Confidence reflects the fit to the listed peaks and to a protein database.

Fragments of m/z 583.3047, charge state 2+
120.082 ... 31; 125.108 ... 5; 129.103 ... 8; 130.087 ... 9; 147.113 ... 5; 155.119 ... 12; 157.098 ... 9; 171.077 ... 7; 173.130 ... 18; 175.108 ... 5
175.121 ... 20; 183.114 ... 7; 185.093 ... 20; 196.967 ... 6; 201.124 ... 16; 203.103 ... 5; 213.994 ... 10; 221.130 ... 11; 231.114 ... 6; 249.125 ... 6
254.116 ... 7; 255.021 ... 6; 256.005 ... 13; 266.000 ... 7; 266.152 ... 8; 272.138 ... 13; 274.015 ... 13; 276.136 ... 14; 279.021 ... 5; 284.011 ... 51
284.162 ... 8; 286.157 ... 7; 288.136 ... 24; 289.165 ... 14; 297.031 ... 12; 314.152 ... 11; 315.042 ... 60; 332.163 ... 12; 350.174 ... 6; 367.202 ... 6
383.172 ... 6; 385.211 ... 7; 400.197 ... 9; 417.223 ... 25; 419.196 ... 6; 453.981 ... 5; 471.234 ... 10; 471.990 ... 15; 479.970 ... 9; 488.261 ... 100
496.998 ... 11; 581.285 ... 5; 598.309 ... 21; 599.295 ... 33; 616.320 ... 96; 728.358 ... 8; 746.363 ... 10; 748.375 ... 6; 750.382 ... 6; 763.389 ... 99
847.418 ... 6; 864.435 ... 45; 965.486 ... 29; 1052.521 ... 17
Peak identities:
y1 +R 175.121
y2 +N 289.165
y3 +Q 417.223
y4 +A 488.261
y5 +Q 616.320
y6 +F 763.389
y7 +T 864.435
y8 +T 965.486
y9 +S 1052.521
b2 +LS 201.124
y2-NH3 272.138
y3-NH3 400.197
y4-NH3 471.234
y5-NH3 599.295
y6-NH3 746.363
y7-NH3 847.418
b2-H2O 183.114
b3-H2O 284.162
b4-H2O 385.211
a2 173.130
int TT-CO 175.108
int TT-H2O 185.093
int TT 203.103
int TF-CO 221.130
int TF-H2O 231.114
int TF 249.125
int FQ 276.136
int TTF-H2O 332.163
int TTF 350.174
immonium F 120.082
Matches:
- LSTTFQAQNR (prob. 99%)
Mods: none
Precursor error: +5.2 ppm
Explained intensity: 64%
Cleavages seen: 9 of 9
Observed mass: 1164.595 Da

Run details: Sample species: Homo sapiens. Peptide fragmentation: HCD.